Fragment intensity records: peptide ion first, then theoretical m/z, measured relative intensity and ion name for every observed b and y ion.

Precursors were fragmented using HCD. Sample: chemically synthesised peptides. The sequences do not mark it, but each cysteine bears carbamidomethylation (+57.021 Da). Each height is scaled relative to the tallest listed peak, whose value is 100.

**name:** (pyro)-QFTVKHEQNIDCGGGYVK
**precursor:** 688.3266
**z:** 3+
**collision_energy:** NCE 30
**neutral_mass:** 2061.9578
           mz Intensity (%)    annotation
      147.113            32            y1
      246.181            19            y2
      259.108             5            b2
      360.155            27            b3
      362.692             4          b6^2
      370.673             6          y7^2
      409.245             5            y3
      427.214             7          b7^2
      428.187             3          y8^2
      459.224             9            b4
      466.266             6            y4
      484.729             2          y9^2
      491.243            30          b8^2
      523.287            10            y5
      541.750             1         y10^2
      548.265            46          b9^2
      580.309            36            y6
      604.807            18         b10^2
      662.320            29         b11^2
      670.301             1         y12^2
      724.378             4            b6
      738.830            11         y13^2
      740.340            54            y7
      742.335             5         b12^2
      799.357             2         b14^2
      802.878            13         y14^2
      827.868            10         b15^2
      852.412             4         y15^2
      853.420            13            b7
      855.367           100            y8
      902.936             3         y16^2
      909.399             5         b16^2
      958.933             2         b17^2
      968.451            17            y9
      981.479             7            b8
     1082.494            13           y10
     1095.522            10            b9
     1208.606             2           b10
     1210.552             3           y11
     1323.633             4           b11
     1339.595             2           y12

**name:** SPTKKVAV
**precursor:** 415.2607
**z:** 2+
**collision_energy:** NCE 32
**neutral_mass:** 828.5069
           mz Intensity (%)    annotation
      118.086            40            y1
      185.092            34            b2
      189.123            38            y2
      286.140             5            b3
      288.192             3            y3
      323.218            12          y6^2
      356.721            13          b7^2
      371.745           100          y7^2
      414.235             8            b4
      416.287            20            y4
      542.330            10            b5
      544.382            30            y5
      641.398            18            b6
      645.429            50            y6
      712.435            11            b7
      742.482             6            y7

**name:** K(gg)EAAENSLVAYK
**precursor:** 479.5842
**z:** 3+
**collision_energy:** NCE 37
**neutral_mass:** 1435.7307
           mz Intensity (%)    annotation
      147.113            74            y1
      310.176           100            y2
      372.188            26            b2
      381.213            84            y3
      443.225            48            b3
      480.282            99            y4
      514.262            38            b4
      593.366            26            y5
      643.305            36            b5
      680.398            15            y6
      757.348            11            b6
      794.441             6            y7
      844.380            11            b7

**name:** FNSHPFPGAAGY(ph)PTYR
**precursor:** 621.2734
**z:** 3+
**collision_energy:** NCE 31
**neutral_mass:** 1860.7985
           mz Intensity (%)    annotation
      175.119             9            y1
      262.119             2            b2
      268.645            18          y4^2
      338.182             7            y2
      365.669             1          b6^2
      390.160             2          y5^2
      418.671            17          y6^2
      439.230             8            y3
      442.706             3          b8^2
      454.189            17          y7^2
      478.225            10          b9^2
      486.210            14            b4
      513.743             2         b10^2
      536.283           100            y4
      566.745            12         y10^2
      583.262             5            b5
      730.331            19            b6
      779.312            15            y5
      800.851             7         y14^2
      827.383             1            b7
      836.334            68            y6
      884.405            18            b8
      907.371            29            y7
      955.442            31            b9
      978.408             7            y8
     1026.479            11           b10
     1035.430            11            y9
     1083.501             9           b11
     1132.482             4           y10
     1326.530             1           b12
     1376.604             1           y12

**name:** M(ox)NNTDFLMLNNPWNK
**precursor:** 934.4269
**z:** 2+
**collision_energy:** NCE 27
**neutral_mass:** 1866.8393
           mz Intensity (%)    annotation
      147.113            10            y1
      261.156            26            y2
      262.086            44            b2
      376.129            11            b3
      447.235            14            y3
      477.176            13            b4
      544.288           100            y4
      592.203            16            b5
      658.331            16            y5
      739.272            11            b6
      772.374            53            y6
      852.356            10            b7
      885.458            71            y7
     1016.498            83            y8
     1129.582            69            y9
     1276.651            50           y10
     1391.678            47           y11
     1492.725            37           y12
     1606.768            13           y13

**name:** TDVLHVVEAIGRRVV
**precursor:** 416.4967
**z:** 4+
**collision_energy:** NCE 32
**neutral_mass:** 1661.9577
           mz Intensity (%)    annotation
      217.082            10            b2
      316.150             3            b3
      385.753            11          y7^2
      412.251            90         y11^3
      449.945            26         y12^3
      450.275            45          y8^2
      482.968             4         y13^3
      499.809            81          y9^2
      515.967             3         b14^3
      521.311            17         y14^3
      549.343           100         y10^2
      617.873            93         y11^2
      674.415            32         y12^2
      998.611             3            y9

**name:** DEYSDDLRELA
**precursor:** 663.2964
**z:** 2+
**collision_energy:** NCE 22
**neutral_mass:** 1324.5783
           mz Intensity (%)    annotation
      203.139            14            y2
      245.077           100            b2
      332.182             3            y3
      408.140            33            b3
      488.283            17            y4
      495.172            12            b4
      541.262            78          y9^2
      562.231            50          b9^2
      601.367            16            y5
      618.773            24         b10^2
      716.394            14            y6
      725.226             8            b6
      831.421            34            y7
      838.310             5            b7
      918.453            89            y8
      994.411             9            b8
     1081.516            53            y9
     1123.454            50            b9

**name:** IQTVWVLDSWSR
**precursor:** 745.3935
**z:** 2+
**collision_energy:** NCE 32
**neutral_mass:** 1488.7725
           mz Intensity (%)    annotation
      175.119             6            y1
      242.150            51            b2
      343.198            26            b3
      442.266             3            b4
      448.230             4            y3
      535.262            33            y4
      628.345             3            b5
      650.289            19            y5
      727.414             1            b6
      763.373            40            y6
      862.442            42            y7
     1048.521           100            y8
     1147.589            25            y9
     1248.637            67           y10

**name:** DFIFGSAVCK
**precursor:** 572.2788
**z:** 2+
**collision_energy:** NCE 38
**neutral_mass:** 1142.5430
           mz Intensity (%)    annotation
      147.113             9            y1
      263.103            88            b2
      307.143           100            y2
      376.187             8            b3
      406.212            24            y3
      477.249            10            y4
      564.281            10            y5
      621.302            52            y6
      768.371            73            y7
      881.455            12            y8

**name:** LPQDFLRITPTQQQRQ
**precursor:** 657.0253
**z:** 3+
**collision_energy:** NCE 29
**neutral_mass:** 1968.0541
           mz Intensity (%)    annotation
      147.076            11            y1
      211.144            14            b2
      431.236             6            y3
      435.745             6          b7^2
      443.230            17          y7^2
      454.230             6            b4
      559.295             9            y4
      628.347             6         y10^2
      684.889            11         y11^2
      687.353             9            y5
      758.423            29         y12^2
      788.401             6            y6
      815.937            77         y13^2
      879.966           100         y14^2
      885.454            31            y7
      928.492            49         y15^2

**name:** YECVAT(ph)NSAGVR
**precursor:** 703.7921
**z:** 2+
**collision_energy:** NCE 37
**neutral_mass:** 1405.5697
           mz Intensity (%)    annotation
      175.119            58            y1
      293.113           100            b2
      331.209            24            y3
      402.246            27            y4
      453.144            72            b3
      489.278            43            y5
      603.321            68            y6
      855.372            14            y8
      954.440             7            y9

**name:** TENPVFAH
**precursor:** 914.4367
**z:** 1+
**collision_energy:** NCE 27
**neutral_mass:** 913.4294
           mz Intensity (%)    annotation
      156.077            51            y1
      227.114            51            y2
      231.098            15            b2
      345.140            40            b3
      374.182            94            y3
      442.193            27            b4
      541.262            42            b5
      570.303           100            y5
      684.346            36            y6
      688.330            37            b6
      759.367            49            b7

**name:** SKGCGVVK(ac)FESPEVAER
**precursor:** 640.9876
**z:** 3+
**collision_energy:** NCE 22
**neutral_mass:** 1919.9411
           mz Intensity (%)    annotation
      175.119             4            y1
      216.134             4            b2
      304.162             4            y2
      350.685            59          y6^2
      375.199            12            y3
      394.201            35          y7^2
      429.729            46          b8^2
      433.186             2            b4
      458.722             5          y8^2
      474.267             6            y4
      503.263            26          b9^2
      532.256            13          y9^2
      567.784            50         b10^2
      589.276            18            b6
      603.310             7            y5
      611.300            52         b11^2
      617.309            30         y10^2
      659.827             1         b12^2
      666.843            13         y11^2
      688.345            25            b7
      700.362           100            y6
      724.348             6         b13^2
      773.882             5         b14^2
      787.394            84            y7
      809.401             2         b15^2
      853.414             2         y15^2
      858.450            35            b8
      873.922             3         b16^2
      916.437            45            y8
     1005.519            13            b9
     1063.505            42            y9
     1134.561            15           b10
     1221.593            20           b11